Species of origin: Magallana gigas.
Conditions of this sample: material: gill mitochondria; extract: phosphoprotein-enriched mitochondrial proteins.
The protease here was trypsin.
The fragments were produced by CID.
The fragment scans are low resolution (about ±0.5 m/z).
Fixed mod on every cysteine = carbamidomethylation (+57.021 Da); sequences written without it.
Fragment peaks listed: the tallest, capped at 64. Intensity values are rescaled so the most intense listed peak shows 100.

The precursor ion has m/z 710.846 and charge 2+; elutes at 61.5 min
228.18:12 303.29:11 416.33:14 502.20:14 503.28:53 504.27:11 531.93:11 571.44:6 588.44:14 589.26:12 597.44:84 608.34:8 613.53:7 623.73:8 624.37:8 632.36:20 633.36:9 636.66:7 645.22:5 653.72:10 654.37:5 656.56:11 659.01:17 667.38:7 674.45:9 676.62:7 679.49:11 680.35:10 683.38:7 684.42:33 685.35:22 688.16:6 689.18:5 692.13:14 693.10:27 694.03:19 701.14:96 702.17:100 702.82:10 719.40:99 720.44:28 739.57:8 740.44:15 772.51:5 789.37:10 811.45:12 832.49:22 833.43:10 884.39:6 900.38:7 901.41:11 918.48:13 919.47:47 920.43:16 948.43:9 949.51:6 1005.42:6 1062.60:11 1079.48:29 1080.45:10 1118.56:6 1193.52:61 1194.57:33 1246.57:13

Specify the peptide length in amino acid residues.
Length: 12 residues.

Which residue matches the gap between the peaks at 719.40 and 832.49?
The observed gap, 113.09, agrees with the residue mass of leucine or isoleucine (L/I), 113.08.

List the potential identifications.
NINCSISESLQR
Reliability: 0.99
Next best: -

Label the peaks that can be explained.
mz,ion
303.29,y2
416.33,y3
503.28,y4
632.36,y5
719.40,y6
832.49,y7
919.47,y8
1079.48,y9
1193.52,y10
597.44,y10^2
228.18,b2
502.20,b4
589.26,b5
789.37,b7
918.48,b8
1005.42,b9
1118.56,b10
1246.57,b11
588.44,y10-18^2
900.38,b8-18
901.41,b8-17
702.17,parent-18^2
504.27,y4 isotope
633.36,y5 isotope
720.44,y6 isotope
833.43,y7 isotope
920.43,y8 isotope
1080.45,y9 isotope
1194.57,y10 isotope